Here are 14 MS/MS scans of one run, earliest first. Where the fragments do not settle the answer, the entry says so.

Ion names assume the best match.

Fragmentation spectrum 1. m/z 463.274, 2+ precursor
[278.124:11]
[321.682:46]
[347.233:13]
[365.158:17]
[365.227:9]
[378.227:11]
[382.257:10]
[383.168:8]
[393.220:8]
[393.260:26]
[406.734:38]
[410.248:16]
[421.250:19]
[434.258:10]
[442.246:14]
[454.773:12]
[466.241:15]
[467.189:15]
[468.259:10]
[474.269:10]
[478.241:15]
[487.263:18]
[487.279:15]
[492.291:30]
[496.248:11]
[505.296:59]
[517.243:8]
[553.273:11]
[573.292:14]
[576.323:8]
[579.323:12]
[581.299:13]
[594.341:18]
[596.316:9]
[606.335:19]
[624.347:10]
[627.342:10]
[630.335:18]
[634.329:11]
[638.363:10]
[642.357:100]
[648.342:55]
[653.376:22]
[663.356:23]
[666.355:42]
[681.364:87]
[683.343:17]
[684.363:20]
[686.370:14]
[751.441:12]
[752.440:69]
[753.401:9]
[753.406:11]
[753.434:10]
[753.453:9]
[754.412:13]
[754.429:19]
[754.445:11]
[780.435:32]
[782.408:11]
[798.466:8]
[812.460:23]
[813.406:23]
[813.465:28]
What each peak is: {"y3": 347.233, "y4": 434.258, "y5": 505.296, "y6": 642.357, "y6++": 321.682, "y7++": 378.227, "y8": 812.460, "y8++": 406.734, "b4": 421.250, "b5": 492.291, "b6": 579.323, "b7": 666.355, "y6-H2O": 624.347, "b7-H2O": 648.342, "a4": 393.260, "a7": 638.363, "int(HASS)": 383.168}
Rank 1: LGLHASSIK, confident

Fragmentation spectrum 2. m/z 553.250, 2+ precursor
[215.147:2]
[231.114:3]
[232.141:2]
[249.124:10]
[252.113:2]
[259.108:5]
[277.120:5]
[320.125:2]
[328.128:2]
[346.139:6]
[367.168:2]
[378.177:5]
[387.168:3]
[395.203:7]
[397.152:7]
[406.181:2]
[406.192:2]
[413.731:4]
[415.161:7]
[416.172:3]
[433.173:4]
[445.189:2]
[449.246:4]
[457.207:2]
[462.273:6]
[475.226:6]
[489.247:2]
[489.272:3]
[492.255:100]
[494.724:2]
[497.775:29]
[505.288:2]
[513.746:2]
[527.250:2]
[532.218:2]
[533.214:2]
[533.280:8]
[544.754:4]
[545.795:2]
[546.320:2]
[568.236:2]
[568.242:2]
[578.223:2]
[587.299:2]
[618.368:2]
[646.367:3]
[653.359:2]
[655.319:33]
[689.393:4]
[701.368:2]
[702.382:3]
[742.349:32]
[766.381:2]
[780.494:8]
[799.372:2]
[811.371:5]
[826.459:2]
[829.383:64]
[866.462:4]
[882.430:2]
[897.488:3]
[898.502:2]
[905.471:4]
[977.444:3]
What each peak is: {"y2": 232.141, "y3": 395.203, "y4": 492.255, "y5": 655.319, "y6": 742.349, "y7": 829.383, "b2": 277.120, "y3-NH3": 378.177, "y4-NH3": 475.226, "y7-H2O": 811.371, "y7-H2O++": 406.192, "b2-H2O": 259.108, "b3-H2O": 346.139, "b4-H2O": 433.173, "a2": 249.124}
Rank 1: EFSSYPYGR, confident

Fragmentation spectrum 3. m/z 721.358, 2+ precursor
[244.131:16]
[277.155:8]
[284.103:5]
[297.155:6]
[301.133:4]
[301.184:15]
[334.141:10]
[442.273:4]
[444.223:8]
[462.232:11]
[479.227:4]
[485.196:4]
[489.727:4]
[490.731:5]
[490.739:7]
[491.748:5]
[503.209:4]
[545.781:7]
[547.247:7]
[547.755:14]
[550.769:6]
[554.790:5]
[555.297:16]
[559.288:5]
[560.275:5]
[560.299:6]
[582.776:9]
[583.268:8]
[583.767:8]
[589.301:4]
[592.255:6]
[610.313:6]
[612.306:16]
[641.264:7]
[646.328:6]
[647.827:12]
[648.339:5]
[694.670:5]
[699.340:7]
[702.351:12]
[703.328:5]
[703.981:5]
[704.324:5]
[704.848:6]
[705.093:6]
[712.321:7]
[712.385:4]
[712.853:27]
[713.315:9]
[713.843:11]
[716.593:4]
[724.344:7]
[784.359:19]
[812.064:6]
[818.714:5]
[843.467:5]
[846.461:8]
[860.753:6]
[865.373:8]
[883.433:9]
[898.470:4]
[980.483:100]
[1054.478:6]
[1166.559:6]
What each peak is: {"y5": 479.227, "y8": 784.359, "y9": 883.433, "y10": 980.483, "y10++": 490.739, "y11++": 554.790, "y12++": 612.306, "y13++": 647.827, "b3": 334.141, "b4": 462.232, "b5": 559.288, "y11-H2O++": 545.781, "b4-H2O": 444.223, "prec-NH3++": 712.853}
Rank 1: FADKPVGTFSGGMK, confident

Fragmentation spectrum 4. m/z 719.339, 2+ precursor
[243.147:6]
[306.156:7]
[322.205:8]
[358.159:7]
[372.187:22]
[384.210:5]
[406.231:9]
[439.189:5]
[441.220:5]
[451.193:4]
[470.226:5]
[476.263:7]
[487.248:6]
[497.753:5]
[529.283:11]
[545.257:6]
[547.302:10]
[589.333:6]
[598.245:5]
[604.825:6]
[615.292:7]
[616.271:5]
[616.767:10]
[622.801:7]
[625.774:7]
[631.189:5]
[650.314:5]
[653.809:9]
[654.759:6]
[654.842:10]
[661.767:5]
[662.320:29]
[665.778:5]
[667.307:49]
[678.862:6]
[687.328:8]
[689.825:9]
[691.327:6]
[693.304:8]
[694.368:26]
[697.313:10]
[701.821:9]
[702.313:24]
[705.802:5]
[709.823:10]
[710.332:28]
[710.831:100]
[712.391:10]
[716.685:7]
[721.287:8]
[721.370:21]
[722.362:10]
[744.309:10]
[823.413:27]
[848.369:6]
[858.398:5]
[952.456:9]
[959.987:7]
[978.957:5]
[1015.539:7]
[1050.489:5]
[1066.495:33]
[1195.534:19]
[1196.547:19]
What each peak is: {"y2": 306.156, "y4": 476.263, "y5": 547.302, "y6": 694.368, "y7": 823.413, "y8": 952.456, "y9": 1066.495, "y10": 1195.534, "y11++": 662.320, "b2": 243.147, "b3": 372.187, "b6": 744.309, "y11-NH3++": 653.809, "b5-NH3": 598.245, "prec-H2O++": 710.332, "prec-NH3++": 710.831, "y10 iso1": 1196.547}
Rank 1: NKENEEFAAVMR, confident

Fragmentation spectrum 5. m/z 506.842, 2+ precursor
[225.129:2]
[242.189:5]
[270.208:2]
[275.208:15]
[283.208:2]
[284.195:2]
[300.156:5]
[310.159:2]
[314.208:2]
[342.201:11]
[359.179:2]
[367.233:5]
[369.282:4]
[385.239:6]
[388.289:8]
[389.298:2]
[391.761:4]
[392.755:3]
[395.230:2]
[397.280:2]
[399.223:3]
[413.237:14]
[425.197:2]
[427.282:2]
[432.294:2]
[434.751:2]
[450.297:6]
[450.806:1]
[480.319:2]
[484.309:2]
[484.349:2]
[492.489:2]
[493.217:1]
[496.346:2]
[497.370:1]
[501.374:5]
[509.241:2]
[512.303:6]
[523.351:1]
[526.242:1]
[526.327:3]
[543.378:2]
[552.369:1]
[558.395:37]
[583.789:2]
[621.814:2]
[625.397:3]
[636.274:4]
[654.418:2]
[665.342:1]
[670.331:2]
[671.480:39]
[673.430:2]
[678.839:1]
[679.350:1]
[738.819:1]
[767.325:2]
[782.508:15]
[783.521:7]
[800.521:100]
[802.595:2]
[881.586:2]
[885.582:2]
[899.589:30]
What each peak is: {"y2": 275.208, "y3": 388.289, "y4": 501.374, "y5": 558.395, "y6": 671.480, "y7": 800.521, "y8": 899.589, "y8++": 450.297, "b3": 342.201, "b5": 512.303, "y4-NH3": 484.349, "y7-H2O": 782.508, "y7-H2O++": 391.761, "y8-H2O": 881.586, "a3": 314.208, "a5": 484.309, "int(LGL)": 284.195, "int(ELG)": 300.156, "int(LGLI)": 397.280, "int(VELG)": 399.223, "int(ELGL)": 413.237}
Rank 1: LVELGLIKK, fairly confident; or LVELGLLKK, doubtful

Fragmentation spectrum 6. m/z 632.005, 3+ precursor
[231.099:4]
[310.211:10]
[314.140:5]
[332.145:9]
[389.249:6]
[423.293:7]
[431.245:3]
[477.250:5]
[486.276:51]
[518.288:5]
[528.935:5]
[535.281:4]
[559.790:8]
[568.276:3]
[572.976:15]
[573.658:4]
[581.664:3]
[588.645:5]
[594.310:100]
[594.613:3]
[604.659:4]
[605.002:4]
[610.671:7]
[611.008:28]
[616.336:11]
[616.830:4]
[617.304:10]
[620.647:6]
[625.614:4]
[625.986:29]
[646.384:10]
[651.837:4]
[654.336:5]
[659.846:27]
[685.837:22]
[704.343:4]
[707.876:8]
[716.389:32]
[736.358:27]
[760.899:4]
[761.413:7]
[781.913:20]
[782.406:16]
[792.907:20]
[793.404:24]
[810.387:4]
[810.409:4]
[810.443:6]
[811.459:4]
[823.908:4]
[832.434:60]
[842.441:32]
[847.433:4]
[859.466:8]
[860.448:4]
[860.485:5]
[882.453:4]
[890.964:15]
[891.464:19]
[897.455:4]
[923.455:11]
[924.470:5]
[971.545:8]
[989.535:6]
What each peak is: {"y3": 389.249, "y4": 518.288, "y5": 646.384, "y6": 761.413, "y8": 971.545, "y8++": 486.276, "y10++": 617.304, "y11++": 685.837, "y12++": 736.358, "y13++": 792.907, "y13+++": 528.935, "y14++": 842.441, "y15++": 890.964, "y15+++": 594.310, "b3": 310.211, "b4": 423.293, "b8": 923.455, "b15++": 860.448, "y9-NH3++": 535.281, "y13-CH4SO++": 760.899, "y15-NH3++": 882.453, "b8-CH4SO": 859.466, "prec-CH4SO+++": 610.671, "y13++ iso1": 793.404, "y15++ iso1": 891.464}
Rank 1: LPVLTHM[Oxidation]DPLDKETLR, confident

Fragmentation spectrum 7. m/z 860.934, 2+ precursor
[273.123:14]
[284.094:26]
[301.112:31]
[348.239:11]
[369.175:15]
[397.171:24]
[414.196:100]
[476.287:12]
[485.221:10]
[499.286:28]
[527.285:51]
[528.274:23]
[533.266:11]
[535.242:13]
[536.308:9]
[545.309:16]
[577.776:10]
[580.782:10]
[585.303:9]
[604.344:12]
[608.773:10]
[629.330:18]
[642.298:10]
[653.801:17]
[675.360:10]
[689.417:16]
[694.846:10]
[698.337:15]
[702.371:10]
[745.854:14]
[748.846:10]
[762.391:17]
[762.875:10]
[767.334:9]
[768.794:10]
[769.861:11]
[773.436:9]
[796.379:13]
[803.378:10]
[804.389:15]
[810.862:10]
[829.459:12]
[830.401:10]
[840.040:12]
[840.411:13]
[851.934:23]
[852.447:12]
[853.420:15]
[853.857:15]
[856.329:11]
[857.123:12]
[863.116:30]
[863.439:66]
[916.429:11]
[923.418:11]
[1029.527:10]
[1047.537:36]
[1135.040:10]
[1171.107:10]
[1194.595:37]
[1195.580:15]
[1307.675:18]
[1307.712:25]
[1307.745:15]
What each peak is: {"y6": 689.417, "y9": 1047.537, "y10": 1194.595, "y11": 1307.675, "b3": 301.112, "b4": 414.196, "b5": 527.285, "y9-H2O": 1029.527, "y12-NH3++": 702.371, "b4-NH3": 397.171, "a3": 273.123, "a5": 499.286, "prec-H2O++": 851.934}
Rank 1: GNEIIFDENTLNITK, fairly confident

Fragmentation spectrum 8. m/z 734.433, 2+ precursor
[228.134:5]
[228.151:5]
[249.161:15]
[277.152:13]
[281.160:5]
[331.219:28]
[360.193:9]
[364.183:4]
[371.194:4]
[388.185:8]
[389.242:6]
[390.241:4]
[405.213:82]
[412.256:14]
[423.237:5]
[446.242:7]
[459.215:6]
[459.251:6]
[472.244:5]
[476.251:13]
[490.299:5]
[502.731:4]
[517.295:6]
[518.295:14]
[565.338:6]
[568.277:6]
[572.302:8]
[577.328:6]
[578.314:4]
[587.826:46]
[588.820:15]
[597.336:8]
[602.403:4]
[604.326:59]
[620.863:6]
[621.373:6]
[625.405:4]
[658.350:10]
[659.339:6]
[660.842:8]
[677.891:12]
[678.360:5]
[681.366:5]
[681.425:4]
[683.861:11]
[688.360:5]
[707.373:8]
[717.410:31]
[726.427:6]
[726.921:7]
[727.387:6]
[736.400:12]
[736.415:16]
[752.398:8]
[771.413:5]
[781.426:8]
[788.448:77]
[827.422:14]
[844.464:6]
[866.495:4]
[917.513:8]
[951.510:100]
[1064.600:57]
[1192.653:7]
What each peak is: {"y2": 331.219, "y3": 446.242, "y5": 688.360, "y7": 844.464, "y11++": 620.863, "y12++": 677.891, "b2": 228.134, "b4": 412.256, "b7": 681.425, "y7-NH3": 827.422}
Rank 1: INIAIVGVLEDRR, fairly confident

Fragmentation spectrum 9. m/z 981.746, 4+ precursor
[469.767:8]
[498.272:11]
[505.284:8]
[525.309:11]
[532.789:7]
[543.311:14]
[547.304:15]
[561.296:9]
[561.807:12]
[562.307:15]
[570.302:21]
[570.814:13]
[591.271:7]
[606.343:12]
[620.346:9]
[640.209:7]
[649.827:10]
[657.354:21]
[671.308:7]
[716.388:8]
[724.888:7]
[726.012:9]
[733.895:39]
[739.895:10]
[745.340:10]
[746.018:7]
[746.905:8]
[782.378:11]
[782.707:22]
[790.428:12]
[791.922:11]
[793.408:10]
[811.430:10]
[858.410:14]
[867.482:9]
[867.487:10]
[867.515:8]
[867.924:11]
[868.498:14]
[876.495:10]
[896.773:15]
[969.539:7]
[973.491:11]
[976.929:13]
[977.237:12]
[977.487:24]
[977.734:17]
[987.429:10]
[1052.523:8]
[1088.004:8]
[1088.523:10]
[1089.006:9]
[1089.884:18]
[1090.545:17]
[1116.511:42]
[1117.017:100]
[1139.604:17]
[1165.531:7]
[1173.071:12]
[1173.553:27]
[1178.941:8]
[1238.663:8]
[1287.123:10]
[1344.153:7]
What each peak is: {"y4": 505.284, "y14++": 867.924, "y16+++": 671.308, "y17++": 1088.004, "y18++": 1116.511, "y19++": 1173.071, "y19+++": 782.378, "y21++": 1287.123, "y21+++": 858.410, "y29+++": 1089.884, "b5": 543.311, "b6": 657.354, "b8": 867.487, "b9++": 469.767, "b10++": 498.272, "b12": 1139.604, "b12++": 570.302, "b13": 1238.663, "b15++": 733.895, "b16++": 790.428, "b5-H2O": 525.309, "b11-H2O++": 532.789, "b12-H2O++": 561.296, "b15-H2O++": 724.888, "prec-H2O++++": 977.237, "prec-NH3++++": 977.487, "y19+++ iso1": 782.707, "prec-NH3++++ iso1": 977.734, "y18++ iso1": 1117.017}
Rank 1: KDVSINPLAGSGVLDLIGYNYAHQTFEHHLENFPK, fairly confident

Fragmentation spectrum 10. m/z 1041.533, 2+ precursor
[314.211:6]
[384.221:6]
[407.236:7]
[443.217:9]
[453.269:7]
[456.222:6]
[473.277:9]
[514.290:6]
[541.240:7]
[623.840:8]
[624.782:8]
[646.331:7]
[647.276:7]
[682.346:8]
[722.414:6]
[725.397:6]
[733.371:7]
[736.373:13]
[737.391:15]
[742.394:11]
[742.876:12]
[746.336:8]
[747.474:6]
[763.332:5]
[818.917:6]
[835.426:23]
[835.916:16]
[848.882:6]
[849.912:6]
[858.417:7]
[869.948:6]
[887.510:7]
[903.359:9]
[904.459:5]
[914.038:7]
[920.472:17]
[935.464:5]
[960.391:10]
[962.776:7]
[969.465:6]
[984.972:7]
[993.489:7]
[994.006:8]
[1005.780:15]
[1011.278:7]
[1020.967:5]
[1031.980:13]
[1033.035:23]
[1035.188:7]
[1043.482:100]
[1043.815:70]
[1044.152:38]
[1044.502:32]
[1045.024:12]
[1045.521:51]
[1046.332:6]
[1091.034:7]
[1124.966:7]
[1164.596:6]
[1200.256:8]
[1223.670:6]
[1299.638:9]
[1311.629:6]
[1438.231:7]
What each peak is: {"y4": 473.277, "y8": 887.510, "y14++": 742.394, "y15++": 835.426, "y17++": 920.472, "b6": 736.373, "y14-H2O++": 733.371, "prec-NH3++": 1033.035}
Rank 1: LEGIWHSGSPMGMIINAIR, fairly confident

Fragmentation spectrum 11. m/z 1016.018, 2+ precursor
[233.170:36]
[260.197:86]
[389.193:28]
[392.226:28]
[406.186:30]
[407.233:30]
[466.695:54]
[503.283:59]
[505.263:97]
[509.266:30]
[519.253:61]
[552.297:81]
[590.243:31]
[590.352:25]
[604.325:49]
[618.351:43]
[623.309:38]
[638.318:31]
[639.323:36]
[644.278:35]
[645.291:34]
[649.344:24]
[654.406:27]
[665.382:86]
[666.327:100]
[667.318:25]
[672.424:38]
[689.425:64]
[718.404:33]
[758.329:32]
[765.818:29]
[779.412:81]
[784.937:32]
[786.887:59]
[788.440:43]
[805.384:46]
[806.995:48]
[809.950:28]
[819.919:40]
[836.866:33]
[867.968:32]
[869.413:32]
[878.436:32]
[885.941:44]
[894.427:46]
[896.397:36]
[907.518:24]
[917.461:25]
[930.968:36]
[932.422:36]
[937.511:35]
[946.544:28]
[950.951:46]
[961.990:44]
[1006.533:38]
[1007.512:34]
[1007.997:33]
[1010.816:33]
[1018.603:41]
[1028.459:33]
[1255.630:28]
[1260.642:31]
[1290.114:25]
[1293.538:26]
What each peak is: {"y2": 260.197, "y4": 552.297, "y5": 665.382, "y7": 907.518, "y14++": 885.941, "b5": 666.327, "b6": 779.412, "b7": 894.427, "y13-H2O++": 819.919, "prec-NH3++": 1007.512, "int(INQY)": 519.253}
Rank 1: FINQYLDTEELLEYLK, confident

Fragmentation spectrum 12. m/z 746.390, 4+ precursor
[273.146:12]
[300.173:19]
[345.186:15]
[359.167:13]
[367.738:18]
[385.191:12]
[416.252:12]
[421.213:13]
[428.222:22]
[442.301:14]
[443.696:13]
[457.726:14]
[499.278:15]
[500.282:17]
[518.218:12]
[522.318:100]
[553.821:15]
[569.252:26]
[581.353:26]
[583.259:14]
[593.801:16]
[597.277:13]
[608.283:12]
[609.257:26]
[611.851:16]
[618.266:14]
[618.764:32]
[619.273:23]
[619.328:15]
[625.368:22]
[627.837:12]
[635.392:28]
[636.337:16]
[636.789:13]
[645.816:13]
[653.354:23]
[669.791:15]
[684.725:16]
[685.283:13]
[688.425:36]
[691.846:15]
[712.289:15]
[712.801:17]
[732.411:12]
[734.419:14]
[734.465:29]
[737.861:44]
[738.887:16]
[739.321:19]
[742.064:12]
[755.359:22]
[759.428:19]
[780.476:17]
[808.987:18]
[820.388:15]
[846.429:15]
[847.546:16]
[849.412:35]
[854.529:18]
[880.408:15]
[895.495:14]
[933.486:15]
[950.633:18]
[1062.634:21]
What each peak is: {"y4": 522.318, "y5": 635.392, "y6": 734.465, "y6++": 367.738, "y7": 847.546, "y10": 1062.634, "y11++": 581.353, "y13++": 688.425, "y15++": 780.476, "y16++": 808.987, "b9++": 518.218, "b11++": 618.266, "b13++": 712.289, "b7-H2O": 755.359, "b8-H2O++": 443.696, "b11-H2O++": 609.257}
Rank 1: EGISKEEMMEAMGIATLVGGTIVIPHLR, fairly confident

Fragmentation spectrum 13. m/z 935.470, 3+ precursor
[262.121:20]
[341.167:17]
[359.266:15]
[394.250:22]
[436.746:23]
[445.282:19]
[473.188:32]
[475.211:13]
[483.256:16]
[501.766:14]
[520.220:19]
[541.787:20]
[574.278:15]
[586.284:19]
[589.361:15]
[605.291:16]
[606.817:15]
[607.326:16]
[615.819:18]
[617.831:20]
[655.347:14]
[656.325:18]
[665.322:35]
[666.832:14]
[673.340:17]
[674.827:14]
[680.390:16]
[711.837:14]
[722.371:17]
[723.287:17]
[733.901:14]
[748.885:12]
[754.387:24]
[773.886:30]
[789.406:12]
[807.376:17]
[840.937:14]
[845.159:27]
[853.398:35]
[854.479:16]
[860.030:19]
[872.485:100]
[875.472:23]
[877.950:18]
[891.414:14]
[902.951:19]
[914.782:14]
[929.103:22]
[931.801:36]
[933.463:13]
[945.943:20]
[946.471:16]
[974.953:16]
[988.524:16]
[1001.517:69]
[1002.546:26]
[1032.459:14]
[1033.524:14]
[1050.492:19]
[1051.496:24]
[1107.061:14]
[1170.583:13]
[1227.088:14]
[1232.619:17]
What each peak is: {"y3": 359.266, "y5": 589.361, "y7": 872.485, "y7++": 436.746, "y8": 1001.517, "y15++": 877.950, "b9": 1050.492, "y7-H2O": 854.479, "y10-NH3++": 606.817, "y20-H2O++": 1170.583, "b9-H2O": 1032.459, "int(DEVE)": 473.188, "b9 iso1": 1051.496}
Rank 1: GLFEFNNLDPISIDEVEPWTEIVK, tentative

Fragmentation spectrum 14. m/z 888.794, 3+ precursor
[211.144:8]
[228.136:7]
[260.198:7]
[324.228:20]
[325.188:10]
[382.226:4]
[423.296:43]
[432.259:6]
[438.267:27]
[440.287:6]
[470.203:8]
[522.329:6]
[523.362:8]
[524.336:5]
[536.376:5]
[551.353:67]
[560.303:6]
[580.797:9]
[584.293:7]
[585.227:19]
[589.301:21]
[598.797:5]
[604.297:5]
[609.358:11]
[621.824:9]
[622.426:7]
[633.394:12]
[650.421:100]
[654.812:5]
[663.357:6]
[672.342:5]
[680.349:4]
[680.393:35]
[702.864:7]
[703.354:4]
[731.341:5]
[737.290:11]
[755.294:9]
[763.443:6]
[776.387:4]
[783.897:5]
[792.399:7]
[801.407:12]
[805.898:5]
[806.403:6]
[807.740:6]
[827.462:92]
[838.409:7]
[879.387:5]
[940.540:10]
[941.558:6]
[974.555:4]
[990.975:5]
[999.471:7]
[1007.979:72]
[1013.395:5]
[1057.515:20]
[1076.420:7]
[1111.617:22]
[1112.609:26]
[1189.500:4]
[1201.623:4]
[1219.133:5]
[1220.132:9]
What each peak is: {"y2": 260.198, "y4": 522.329, "y5": 609.358, "y6": 680.393, "y7": 827.462, "y8": 940.540, "y10": 1111.617, "y11++": 621.824, "y12++": 672.342, "y18++": 1007.979, "y19++": 1057.515, "y22++": 1219.133, "b2": 228.136, "b3": 325.188, "b4": 438.267, "b5": 551.353, "b6": 650.421, "y12-H2O++": 663.357, "y18-NH3++": 999.471, "b6-NH3": 633.394, "a5": 523.362, "a6": 622.426, "int(LP)": 211.144, "int(LPI)": 324.228, "int(PIIV)": 423.296, "int(PGWE)": 470.203, "int(PGWED)": 585.227}
Rank 1: NLPIIVPGWEDSTMGNIFASYVIK, confident

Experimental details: The specimen is from Flavobacterium sp. F52. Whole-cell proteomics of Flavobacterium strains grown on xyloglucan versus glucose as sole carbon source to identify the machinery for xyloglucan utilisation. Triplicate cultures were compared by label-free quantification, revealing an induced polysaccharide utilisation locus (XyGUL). Sample conditions: strain: DSM2064 (UW101); material: whole cells; medium: minimal A medium with xyloglucan. Protease for the digest: trypsin. Acquisition was done on Orbitrap Fusion.